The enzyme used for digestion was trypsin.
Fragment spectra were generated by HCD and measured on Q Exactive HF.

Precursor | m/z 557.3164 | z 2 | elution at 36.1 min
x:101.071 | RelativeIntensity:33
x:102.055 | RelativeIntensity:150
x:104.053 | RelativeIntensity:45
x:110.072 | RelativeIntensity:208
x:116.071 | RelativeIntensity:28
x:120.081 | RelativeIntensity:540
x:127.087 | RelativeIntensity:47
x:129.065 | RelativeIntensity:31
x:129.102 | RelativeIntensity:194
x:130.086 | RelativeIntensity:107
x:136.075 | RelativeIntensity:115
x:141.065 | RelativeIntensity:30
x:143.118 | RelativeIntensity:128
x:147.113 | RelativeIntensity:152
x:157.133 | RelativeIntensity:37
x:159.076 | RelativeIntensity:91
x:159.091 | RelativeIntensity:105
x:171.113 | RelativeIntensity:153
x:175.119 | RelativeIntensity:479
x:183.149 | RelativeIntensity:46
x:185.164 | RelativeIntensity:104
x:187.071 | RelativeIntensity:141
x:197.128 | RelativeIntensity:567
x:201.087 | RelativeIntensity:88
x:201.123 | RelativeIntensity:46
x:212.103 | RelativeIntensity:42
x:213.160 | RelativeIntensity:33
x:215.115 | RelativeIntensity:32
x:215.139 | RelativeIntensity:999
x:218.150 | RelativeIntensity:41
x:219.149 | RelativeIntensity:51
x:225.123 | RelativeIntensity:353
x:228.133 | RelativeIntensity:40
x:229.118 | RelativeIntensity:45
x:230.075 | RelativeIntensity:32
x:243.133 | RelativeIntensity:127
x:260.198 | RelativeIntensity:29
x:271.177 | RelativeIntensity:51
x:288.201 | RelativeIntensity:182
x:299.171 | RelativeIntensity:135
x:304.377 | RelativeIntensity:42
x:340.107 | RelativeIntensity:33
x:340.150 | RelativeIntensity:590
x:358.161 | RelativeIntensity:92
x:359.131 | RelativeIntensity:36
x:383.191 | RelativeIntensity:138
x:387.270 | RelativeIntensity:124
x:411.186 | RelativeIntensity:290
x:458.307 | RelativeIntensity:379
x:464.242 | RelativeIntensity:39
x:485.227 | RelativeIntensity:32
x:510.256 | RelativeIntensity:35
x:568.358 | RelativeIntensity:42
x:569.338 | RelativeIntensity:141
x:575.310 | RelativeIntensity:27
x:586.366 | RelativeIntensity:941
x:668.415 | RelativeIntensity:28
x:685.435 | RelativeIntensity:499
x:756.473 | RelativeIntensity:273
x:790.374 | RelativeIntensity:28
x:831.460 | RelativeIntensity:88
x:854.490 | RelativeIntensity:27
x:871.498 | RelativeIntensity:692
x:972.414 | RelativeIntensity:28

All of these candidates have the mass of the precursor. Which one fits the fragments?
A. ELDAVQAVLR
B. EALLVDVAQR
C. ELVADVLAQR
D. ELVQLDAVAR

A (ELDAVQAVLR).

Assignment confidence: very strong, 99%
Explained peaks: 101.071 Q immonium | 102.055 a1 | 143.118 AV-CO internal | 159.076 DA-CO internal | 171.113 AV internal | 175.119 y1 | 185.164 VL-CO internal | 187.071 DA internal | 201.123 LD-CO internal | 213.160 VL internal | 215.139 a2 | 225.123 b2-H2O | 228.133 VQ internal | 229.118 LD internal | 243.133 b2 | 271.177 y2-NH3 | 288.201 y2 | 299.171 AVQ internal | 340.150 b3-H2O | 358.161 b3 | 387.270 y3 | 411.186 b4-H2O | 458.307 y4 | 510.256 b5-H2O | 569.338 y5-NH3 | 586.366 y5 | 685.435 y6 | 756.473 y7 | 871.498 y8